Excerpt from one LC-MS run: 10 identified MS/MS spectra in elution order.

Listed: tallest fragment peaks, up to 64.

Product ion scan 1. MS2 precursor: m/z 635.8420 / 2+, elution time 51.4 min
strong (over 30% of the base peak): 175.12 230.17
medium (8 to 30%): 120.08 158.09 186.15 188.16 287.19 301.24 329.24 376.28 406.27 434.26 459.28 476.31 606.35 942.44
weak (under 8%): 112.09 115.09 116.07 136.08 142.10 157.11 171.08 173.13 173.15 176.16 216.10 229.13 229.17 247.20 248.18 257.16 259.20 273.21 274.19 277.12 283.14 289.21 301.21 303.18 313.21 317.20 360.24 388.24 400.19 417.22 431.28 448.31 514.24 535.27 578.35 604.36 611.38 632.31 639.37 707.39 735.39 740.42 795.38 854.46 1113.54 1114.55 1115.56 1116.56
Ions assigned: imm R-NH3 112.09, imm F 120.08, imm Y 136.08, y1-H2O 157.11, y1-NH3 158.09, y1 175.12, y2-NH3 229.13, whole tag 230.17, a1 301.24, y3 303.18, b1 329.24, y4-NH3 400.19, y4 417.22, a2 448.31, b2 476.31, y5-NH3 514.24, a3 611.38, y6 632.31, b3 639.37, b4 740.42, y7 795.38, b5 854.46, y8 942.44
Best match: [TMT6plex]-VFYTNNGAR
Assignment confidence: firm, 99%
Share of listed intensity explained: 60%
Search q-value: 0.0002
From protein: Geranylgeranyl diphosphate reductase, chloroplastic (EMIHUDRAFT_432259, R1C779)
Protein positions: 380-388
Neutral mass: 1269.669 Da

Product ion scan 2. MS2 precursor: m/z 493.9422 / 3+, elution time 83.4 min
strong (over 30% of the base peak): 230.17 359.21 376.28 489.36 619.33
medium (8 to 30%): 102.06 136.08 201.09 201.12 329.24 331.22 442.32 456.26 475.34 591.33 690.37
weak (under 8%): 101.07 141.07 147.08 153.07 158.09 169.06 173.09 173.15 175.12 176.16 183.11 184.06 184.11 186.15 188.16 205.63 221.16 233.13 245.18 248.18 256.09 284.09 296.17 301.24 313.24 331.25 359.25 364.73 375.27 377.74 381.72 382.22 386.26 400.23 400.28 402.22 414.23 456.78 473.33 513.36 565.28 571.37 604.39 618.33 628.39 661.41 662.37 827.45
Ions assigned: imm E 102.06, imm Y 136.08, AE-CO internal 173.09, AE internal 201.09, whole tag 230.17, y2^2+ 245.18, a1 331.22, b1 359.21, y1-NH3 359.25, y1 376.28, b2 456.26, y2 489.36, a3 591.33, y3 604.39, b3 619.33, y4 661.41, a4 662.37, b4 690.37
Best match: [TMT6plex]-EPYAEGDLK[TMT6plex]
Assignment confidence: firm, 99%
Share of listed intensity explained: 67%
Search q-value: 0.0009
Neutral mass: 1478.805 Da

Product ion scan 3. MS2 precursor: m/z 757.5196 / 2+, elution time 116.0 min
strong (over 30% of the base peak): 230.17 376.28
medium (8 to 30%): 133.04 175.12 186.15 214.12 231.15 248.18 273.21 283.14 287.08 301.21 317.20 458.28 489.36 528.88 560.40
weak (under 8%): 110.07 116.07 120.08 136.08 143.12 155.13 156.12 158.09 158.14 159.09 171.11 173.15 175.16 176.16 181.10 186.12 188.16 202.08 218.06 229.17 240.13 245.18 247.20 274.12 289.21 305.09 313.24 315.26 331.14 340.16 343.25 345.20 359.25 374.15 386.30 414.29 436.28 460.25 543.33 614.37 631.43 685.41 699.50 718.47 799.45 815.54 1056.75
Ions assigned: whole tag 230.17, a1 315.26, b1 343.25, y1-NH3 359.25, y1 376.28, b2 458.28, y2 489.36, y5^2+ 528.88, y4 699.50, b3 815.54, y5 1056.75
Best match: [TMT6plex]-IDK[TMT6plex]PLLK[TMT6plex]
Assignment confidence: good, 85%
Runners-up: another sequence or form - speculative, 15%
Share of listed intensity explained: 45%
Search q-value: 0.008
Neutral mass: 1513.025 Da

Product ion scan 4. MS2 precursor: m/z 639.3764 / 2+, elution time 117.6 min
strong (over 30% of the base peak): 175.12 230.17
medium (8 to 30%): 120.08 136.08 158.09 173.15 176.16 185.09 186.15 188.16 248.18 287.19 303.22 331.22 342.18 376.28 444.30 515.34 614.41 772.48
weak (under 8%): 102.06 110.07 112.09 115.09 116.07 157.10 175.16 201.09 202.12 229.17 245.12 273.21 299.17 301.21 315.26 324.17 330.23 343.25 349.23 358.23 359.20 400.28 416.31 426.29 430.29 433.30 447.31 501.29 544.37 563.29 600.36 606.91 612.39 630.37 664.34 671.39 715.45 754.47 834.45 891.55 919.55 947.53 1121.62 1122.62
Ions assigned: imm R-NH3 112.09, imm F 120.08, PS-CO internal 157.10, y1-NH3 158.09, y1 175.12, PS internal 185.09, whole tag 230.17, y2-NH3 245.12, a1 303.22, b1 331.22, y3-NH3 342.18, y3 359.20, a2 416.31, b2-H2O 426.29, b2 444.30, b3 515.34, y5 563.29, b4 614.41, precursor-H2O^2+ 630.37, y6 664.34, b5 715.45, b6-H2O 754.47, b6 772.48, y8 834.45, a7 891.55, b7 919.55, y9 947.53
Best match: [TMT6plex]-TLAVTGFPSR
Assignment confidence: firm, 99%
Share of listed intensity explained: 62%
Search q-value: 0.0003
Neutral mass: 1276.738 Da

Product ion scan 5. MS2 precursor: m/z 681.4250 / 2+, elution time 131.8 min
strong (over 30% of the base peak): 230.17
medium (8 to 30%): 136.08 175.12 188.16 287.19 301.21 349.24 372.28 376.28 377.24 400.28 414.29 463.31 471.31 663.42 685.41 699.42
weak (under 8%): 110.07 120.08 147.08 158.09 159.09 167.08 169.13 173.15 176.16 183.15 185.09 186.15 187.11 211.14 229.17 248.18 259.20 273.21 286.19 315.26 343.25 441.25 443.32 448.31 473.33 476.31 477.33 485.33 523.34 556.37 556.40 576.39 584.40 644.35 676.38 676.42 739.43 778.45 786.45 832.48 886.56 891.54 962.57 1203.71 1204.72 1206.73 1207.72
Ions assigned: whole tag 230.17, a1 259.20, b1 287.19, a2 372.28, y1 376.28, b2 400.28, a3 443.32, y2 463.31, b3 471.31, a4 556.40, y3 576.39, b4 584.40, y4 663.42, b5 699.42, y5 778.45, b6 786.45, y6 891.54, y7 962.57
Best match: [TMT6plex]-GLAIDSISK[TMT6plex]
Assignment confidence: firm, 99%
Share of listed intensity explained: 56%
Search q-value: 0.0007
From protein: Transketolase (EMIHUDRAFT_437959, R1DMT8)
Protein positions: 51-59
Neutral mass: 1360.835 Da
Another precursor seems to contribute: [TMT6plex]-ALAAEFAPSVR, charge 2, m/z 680.89; its peaks: y1 175.12, b2 414.29, b3 485.33, b4 556.37, y6 676.38, b5 685.41, b6 832.48

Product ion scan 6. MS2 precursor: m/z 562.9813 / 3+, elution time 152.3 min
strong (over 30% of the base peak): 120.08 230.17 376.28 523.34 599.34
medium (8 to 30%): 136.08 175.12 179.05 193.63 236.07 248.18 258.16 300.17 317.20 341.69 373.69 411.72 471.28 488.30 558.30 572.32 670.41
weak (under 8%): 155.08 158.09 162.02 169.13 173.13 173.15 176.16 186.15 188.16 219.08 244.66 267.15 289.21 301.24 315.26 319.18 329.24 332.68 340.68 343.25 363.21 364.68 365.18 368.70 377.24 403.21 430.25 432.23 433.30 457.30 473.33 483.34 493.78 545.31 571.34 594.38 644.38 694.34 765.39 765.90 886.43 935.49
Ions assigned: imm F 120.08, whole tag 230.17, a1 289.21, b1 317.20, y1 376.28, b3 471.28, y2 523.34, a4 571.34, b4 599.34, y3 670.41, b7-H2O 886.43
Best match: [TMT6plex]-SPGQM[Oxidation]ASIFFK[TMT6plex]
Assignment confidence: firm, 99%
Share of listed intensity explained: 48%
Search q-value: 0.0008
Neutral mass: 1685.922 Da

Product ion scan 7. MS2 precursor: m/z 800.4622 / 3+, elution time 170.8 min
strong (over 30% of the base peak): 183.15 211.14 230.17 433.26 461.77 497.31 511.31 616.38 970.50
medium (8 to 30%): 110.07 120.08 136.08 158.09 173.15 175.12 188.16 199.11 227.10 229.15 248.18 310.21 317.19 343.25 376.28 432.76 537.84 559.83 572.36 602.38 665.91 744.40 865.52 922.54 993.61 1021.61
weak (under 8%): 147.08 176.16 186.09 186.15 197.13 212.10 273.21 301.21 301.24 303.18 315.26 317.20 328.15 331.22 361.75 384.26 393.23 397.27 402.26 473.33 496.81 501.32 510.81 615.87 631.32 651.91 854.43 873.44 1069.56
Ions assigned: imm Y 136.08, y1-NH3 158.09, y1 175.12, PL-CO internal 183.15, NA internal 186.09, VP internal 197.13, PE-CO internal 199.11, PL internal 211.14, PE internal 227.10, whole tag 230.17, VPL internal 310.21, y3 317.19, b1 393.23, b3^2+ 433.26, b4^2+ 461.77, b5^2+ 511.31, b6^2+ 559.83, b7^2+ 616.38, y6 631.32, b8^2+ 665.91, y7 744.40, b3 865.52, y8 873.44, b4 922.54, y9 970.50, a5 993.61, b5 1021.61, y10 1069.56
Best match: [TMT6plex]-YK[TMT6plex]DGVPLVVPEINAEAAR
Assignment confidence: firm, 99%
Share of listed intensity explained: 68%
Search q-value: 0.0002
Neutral mass: 2398.365 Da

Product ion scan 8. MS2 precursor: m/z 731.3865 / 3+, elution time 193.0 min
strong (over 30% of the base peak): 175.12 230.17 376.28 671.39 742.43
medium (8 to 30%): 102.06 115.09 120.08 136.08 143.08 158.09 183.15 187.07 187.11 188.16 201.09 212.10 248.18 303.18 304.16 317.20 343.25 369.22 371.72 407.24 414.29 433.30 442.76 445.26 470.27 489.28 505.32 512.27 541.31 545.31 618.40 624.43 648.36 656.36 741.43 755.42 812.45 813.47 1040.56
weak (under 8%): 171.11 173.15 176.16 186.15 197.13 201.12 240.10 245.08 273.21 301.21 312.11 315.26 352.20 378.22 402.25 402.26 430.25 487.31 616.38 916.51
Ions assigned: imm E 102.06, imm Y 136.08, y1-NH3 158.09, y1 175.12, whole tag 230.17, a1 273.21, b1 301.21, y2 303.18, y3 402.25, a2 402.26, b2 430.25, y5 616.38, b5 671.39, b6 742.43, b7 813.47
Best match: [TMT6plex]-AELAGAAAEAAEYETLVQR
Assignment confidence: firm, 99%
Share of listed intensity explained: 35%
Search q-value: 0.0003
From protein: Uncharacterized protein (EMIHUDRAFT_217464, R1BF04)
Protein positions: 73-91
Neutral mass: 2191.138 Da
Another precursor seems to contribute: [TMT6plex]-TNPNVGLDVEALSLATPPR, charge 3, m/z 731.74; its peaks: y3 369.22, b2 445.26, y4 470.27, y5 541.31, b4 656.36, y7 741.43, b5 755.42, b6 812.45, b8 1040.56

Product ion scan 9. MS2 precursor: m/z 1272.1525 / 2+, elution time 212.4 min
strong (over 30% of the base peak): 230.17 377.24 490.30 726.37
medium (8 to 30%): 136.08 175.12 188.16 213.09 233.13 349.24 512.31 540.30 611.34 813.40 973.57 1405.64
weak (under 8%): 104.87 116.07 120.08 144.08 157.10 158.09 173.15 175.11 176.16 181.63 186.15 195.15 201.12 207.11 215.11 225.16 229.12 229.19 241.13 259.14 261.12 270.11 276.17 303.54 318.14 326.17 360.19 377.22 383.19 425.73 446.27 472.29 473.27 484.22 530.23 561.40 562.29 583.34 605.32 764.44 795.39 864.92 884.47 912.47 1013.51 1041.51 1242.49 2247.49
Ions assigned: imm F 120.08, imm Y 136.08, GV internal 157.10, y1-NH3 158.09, y1 175.12, VE-CO internal 201.12, PD internal 213.09, VE internal 229.12, whole tag 230.17, PY-CO internal 233.13, y2-NH3 259.14, PY internal 261.12, GPD internal 270.11, y2 276.17, PYG internal 318.14, VEP internal 326.17, a1 349.24, y3-NH3 360.19, y3 377.22, b1 377.24, GPDL internal 383.19, y4-H2O 472.29, y4-NH3 473.27, y4 490.30, a2 512.31, PYGPD internal 530.23, b2 540.30, a3 583.34, y5 605.32, b3 611.34, b4 726.37, b5-H2O 795.39, b5 813.40, a6 884.47, b6 912.47, y9 973.57, a7 1013.51, b7 1041.51
Best match: [TMT6plex]-FYADSVEPYGPDLGVVDITTR
Assignment confidence: firm, 99%
Share of listed intensity explained: 84%
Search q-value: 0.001
From protein: Nitrite/Sulfite reductase ferredoxin-like domain-containing protein (EHUX00137_LOCUS34669, A0A7S3T9G2)
Protein positions: 145-165
Neutral mass: 2542.290 Da

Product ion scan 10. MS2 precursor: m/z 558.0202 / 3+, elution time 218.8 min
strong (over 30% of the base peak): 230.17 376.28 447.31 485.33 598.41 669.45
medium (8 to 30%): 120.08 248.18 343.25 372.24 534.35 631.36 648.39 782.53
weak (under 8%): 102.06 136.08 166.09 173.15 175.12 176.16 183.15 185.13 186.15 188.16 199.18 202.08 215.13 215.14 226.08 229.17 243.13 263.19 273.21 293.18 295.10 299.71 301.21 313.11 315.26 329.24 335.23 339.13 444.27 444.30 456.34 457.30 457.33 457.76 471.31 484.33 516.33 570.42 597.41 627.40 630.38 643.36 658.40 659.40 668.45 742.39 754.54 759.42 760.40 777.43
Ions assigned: imm E 102.06, AL internal 185.13, NS internal 202.08, IE-CO internal 215.14, whole tag 230.17, IE internal 243.13, a1 273.21, b1 301.21, b2 372.24, y1 376.28, y2 447.31, a3 457.33, b3 485.33, y3-H2O 516.33, y3 534.35, a4 570.42, b4 598.41, y4-H2O 630.38, y4-NH3 631.36, y4 648.39, b5 669.45, a6 754.54, y5-H2O 759.42, y5-NH3 760.40, y5 777.43, b6 782.53
Best match: [TMT6plex]-AALIALIENSAK[TMT6plex]
Assignment confidence: firm, 99%
Share of listed intensity explained: 75%
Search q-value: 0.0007
Neutral mass: 1671.039 Da

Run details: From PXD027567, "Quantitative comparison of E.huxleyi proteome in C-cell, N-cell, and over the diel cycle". Sample species: Emiliania huxleyi. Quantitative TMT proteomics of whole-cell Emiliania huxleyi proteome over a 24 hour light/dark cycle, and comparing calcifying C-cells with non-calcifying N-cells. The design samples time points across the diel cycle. Digested with trypsin. Acquisition: HCD on Q Exactive HF.